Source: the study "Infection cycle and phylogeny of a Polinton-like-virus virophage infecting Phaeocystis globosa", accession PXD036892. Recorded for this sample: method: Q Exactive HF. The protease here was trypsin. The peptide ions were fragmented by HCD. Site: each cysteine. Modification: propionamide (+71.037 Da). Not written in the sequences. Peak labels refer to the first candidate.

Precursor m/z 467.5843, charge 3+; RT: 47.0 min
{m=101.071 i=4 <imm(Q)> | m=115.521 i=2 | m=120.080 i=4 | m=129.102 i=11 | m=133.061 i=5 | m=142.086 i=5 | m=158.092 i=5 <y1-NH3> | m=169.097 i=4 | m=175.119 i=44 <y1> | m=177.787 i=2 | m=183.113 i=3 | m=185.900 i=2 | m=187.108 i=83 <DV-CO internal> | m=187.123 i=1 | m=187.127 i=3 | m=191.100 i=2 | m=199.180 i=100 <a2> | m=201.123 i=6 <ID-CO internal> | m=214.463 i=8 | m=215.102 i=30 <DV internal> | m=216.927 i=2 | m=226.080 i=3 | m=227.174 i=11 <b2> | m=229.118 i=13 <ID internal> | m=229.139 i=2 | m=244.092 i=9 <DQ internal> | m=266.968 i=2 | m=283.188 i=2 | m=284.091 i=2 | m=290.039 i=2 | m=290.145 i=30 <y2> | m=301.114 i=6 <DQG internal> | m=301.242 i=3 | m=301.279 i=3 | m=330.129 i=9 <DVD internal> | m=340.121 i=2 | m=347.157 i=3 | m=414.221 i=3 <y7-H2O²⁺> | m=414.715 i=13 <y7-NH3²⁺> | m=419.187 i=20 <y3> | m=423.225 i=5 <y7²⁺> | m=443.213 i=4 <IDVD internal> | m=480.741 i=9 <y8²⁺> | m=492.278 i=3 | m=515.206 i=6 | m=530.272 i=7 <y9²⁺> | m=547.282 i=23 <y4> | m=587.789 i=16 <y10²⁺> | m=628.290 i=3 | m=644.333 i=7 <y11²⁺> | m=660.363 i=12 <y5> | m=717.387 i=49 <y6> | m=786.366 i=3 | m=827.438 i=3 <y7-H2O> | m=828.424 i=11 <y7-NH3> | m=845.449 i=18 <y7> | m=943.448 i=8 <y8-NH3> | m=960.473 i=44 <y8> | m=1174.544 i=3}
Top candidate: IIDVDQGLKEDR, very strong
Chemical formula: C59H101N17O22
Calculated mass: 1399.7307 Da
Cleavages seen: 11 of 11
Stretches of unproven order: none